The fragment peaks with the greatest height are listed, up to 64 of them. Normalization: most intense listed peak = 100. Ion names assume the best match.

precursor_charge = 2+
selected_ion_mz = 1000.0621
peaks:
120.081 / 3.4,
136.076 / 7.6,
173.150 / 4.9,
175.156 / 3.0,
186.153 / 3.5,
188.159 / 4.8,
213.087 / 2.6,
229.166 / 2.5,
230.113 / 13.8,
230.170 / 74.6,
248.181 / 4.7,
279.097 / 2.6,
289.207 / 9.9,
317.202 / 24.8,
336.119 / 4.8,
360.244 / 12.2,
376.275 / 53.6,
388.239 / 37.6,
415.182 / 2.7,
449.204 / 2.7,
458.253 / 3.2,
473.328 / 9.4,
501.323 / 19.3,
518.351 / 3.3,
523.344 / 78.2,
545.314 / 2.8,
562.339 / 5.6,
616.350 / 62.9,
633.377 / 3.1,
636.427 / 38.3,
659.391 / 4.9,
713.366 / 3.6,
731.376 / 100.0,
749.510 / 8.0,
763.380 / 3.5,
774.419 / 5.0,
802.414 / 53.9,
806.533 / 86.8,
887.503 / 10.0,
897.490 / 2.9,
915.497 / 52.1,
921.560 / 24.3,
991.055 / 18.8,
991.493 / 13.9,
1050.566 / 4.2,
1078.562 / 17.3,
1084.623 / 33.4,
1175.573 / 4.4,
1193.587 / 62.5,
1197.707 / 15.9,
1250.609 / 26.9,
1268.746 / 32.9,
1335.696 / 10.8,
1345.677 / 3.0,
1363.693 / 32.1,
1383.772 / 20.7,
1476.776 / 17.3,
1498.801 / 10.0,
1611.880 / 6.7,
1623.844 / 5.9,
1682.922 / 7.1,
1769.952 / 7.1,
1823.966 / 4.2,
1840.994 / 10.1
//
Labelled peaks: 376.28 is y1, 523.34 is y2, 636.43 is y3, 749.51 is y4, 806.53 is y5, 921.56 is y6, 1084.62 is y7, 1197.71 is y8, 1268.75 is y9, 1383.77 is y10, 1498.80 is y11, 1611.88 is y12, 1682.92 is y13, 317.20 is b1, 388.24 is b2, 501.32 is b3, 616.35 is b4, 731.38 is b5, 802.41 is b6, 915.50 is b7, 1078.56 is b8, 1193.59 is b9, 1250.61 is b10, 1363.69 is b11, 1476.78 is b12, 1623.84 is b13, 713.37 is b5-H2O, 897.49 is b7-H2O, 1175.57 is b9-H2O, 1345.68 is b11-H2O, 289.21 is a1, 360.24 is a2, 473.33 is a3, 774.42 is a6, 887.50 is a7, 1050.57 is a8, 1335.70 is a11, 991.06 is prec-H2O²⁺, 279.10 is YD internal, 336.12 is YDG internal, 415.18 is ALDD internal, 449.20 is LYDG internal, 120.08 is F immonium, 136.08 is Y immonium, 230.17 is whole tag
Best hit: [+229.1629]-SALDDALYDGLIFK[+229.1629]
Confidence in the match: confident, 99%
Elemental formula: C87[13C]8H149N17[15N]2O27
Monoisotopic mass: 1998.1079 Da
Precursor error: +0.9 ppm
Explained intensity: 92%
Cleavages seen: 13 of 13
Neutral mass: 1998.110 Da
Residues whose order the peaks leave open: none

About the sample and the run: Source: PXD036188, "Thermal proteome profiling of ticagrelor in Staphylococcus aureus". Organism(s): Staphylococcus aureus. Conditions of this sample: tmt mix: ticagrelor doses and temperatures (2D thermal proteome profiling). The protease here was trypsin. Spectra from Q Exactive.